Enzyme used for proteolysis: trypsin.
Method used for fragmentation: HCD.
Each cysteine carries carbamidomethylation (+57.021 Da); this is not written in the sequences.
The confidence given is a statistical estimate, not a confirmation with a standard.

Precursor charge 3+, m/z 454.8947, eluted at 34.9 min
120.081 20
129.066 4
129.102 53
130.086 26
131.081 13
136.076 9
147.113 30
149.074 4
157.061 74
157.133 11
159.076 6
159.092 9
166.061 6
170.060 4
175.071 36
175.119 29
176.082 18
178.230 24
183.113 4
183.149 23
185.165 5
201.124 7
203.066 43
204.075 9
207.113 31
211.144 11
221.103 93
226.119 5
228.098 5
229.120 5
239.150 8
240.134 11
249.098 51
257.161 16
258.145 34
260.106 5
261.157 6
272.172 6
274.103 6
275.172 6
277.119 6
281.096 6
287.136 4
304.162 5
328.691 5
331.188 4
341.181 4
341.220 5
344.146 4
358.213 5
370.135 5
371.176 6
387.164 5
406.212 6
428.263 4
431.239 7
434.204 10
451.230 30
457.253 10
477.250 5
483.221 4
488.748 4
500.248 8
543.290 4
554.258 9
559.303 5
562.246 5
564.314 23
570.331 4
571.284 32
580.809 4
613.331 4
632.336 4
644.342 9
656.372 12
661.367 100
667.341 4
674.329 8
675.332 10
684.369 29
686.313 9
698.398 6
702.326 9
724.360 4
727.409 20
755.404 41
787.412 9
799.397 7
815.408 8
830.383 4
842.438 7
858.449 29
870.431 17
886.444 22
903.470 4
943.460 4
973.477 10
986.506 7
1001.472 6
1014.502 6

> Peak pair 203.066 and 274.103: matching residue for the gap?
For a gap of 71.037, the match is alanine (A), with residue mass 71.037.

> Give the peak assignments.
* 147.113 = y1 +K
* 275.172 = y2 +Q
* 406.212 = y3 +M
* 477.250 = y4 +A
* 431.239 = y7^2+ +RDL
* 488.748 = y8^2+ +D
* 580.809 = y10^2+ +AI
* 203.066 = b2 +SD
* 274.103 = b3 +A
* 129.102 = y1-H2O
* 130.086 = y1-NH3
* 257.161 = y2-H2O
* 258.145 = y2-NH3
* 175.071 = a2

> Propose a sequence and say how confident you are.
SDAIDRDLAMQK
P(correct): 0.99

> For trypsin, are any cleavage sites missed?
1 skipped, after R6.

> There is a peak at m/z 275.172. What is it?
The peak at m/z 275.172 is y2: the last 2 residues (QK), charge 1+.

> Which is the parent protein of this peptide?
25S rRNA (cytosine-C(5))-methyltransferase NOP2A (NOP2A, Q9FG73), residues 156 to 167 (other genes whose proteins hold it: 2).